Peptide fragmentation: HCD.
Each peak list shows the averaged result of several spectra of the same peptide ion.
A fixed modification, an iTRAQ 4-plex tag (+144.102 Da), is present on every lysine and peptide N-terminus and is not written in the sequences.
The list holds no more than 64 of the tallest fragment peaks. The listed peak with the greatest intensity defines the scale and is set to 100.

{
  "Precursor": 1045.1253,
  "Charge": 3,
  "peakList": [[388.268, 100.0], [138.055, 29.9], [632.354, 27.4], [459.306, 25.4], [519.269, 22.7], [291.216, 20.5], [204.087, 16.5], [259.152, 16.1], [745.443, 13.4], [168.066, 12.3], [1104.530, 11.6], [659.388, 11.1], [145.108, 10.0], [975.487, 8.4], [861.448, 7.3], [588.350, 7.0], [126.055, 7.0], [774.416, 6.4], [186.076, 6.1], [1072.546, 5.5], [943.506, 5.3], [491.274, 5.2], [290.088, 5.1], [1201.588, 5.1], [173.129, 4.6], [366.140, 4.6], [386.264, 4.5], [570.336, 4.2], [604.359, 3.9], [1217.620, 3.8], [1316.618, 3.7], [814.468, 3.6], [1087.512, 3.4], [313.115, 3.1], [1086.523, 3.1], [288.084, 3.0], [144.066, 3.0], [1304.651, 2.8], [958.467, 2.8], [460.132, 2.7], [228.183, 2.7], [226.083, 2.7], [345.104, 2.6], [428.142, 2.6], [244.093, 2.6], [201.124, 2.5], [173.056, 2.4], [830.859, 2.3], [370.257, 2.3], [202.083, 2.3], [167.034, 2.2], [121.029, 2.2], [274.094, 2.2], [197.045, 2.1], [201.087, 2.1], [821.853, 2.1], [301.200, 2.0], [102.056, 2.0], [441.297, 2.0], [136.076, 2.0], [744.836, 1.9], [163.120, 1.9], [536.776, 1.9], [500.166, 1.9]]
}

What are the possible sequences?
NPYLLS[Phospho]EEEDGDGDASIENSDAEAPK
P(correct): 99%

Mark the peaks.
102.056 (E immonium), 136.076 (Y immonium), 145.108 (tag ion), 173.056 (internal DG), 173.129 (internal SI-CO), 201.087 (internal AE), 201.124 (internal SI), 202.083 (internal NS), 226.083 (internal EN-H2O), 244.093 (internal EN), 259.152 (b1), 288.084 (internal DGD), 291.216 (y1), 345.104 (internal DGDG), 370.257 (y2-H2O), 388.268 (y2), 441.297 (y3-H2O), 459.306 (y3), 491.274 (a3), 519.269 (b3), 570.336 (y4-H2O), 588.350 (y4), 604.359 (a4), 632.354 (b4), 659.388 (y5), 745.443 (b5), 774.416 (y6), 814.468 (b6-H3PO4), 861.448 (y7), 943.506 (b7-H3PO4), 958.467 (y8-NH3), 975.487 (y8), 1072.546 (b8-H3PO4), 1086.523 (y9-H2O), 1087.512 (y9-NH3), 1104.530 (y9), 1201.588 (b9-H3PO4), 1217.620 (y10), 1304.651 (y11), 1316.618 (b10-H3PO4)

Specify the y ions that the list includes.
y1, y2, y3, y4, y5, y6, y7, y8, y9, y10 and y11.

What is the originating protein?
Ribosome quality control complex subunit NEMF (Nemf, Q8CCP0), residues 412 to 437.